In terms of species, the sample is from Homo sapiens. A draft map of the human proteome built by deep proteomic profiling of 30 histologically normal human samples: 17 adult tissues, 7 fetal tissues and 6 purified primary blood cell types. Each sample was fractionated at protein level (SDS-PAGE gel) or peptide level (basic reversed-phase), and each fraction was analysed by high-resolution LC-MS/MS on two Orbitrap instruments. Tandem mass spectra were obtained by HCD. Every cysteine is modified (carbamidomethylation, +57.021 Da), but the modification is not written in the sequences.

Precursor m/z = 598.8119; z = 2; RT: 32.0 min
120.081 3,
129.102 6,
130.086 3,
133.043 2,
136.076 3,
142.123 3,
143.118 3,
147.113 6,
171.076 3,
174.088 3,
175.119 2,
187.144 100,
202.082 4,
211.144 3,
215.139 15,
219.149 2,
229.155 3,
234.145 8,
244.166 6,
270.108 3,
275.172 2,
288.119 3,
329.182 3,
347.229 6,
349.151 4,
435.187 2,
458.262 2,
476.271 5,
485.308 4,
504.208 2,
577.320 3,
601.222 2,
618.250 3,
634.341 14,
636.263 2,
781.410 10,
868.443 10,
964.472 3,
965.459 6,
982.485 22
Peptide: TINSFGTELSK
P(correct): 0.80
Lower-ranked matches: TLNSFGTELSK (0.20)
Observed mass: 1195.609 Da
Peak assignments under the best match: imm F (120.081), y1-H2O (129.102), y1-NH3 (130.086), y1 (147.113), int. NS-CO (174.088), a2 (187.144), int. NS (202.082), b2 (215.139), y2 (234.145), int. GTE-H2O (270.108), int. GTE (288.119), b3 (329.182), y3 (347.229), int. NSF (349.151), int. FGTE (435.187), y4-H2O (458.262), y4 (476.271), y5 (577.320), y6 (634.341), y7 (781.410), y8 (868.443), y9-H2O (964.472), y9-NH3 (965.459), y9 (982.485)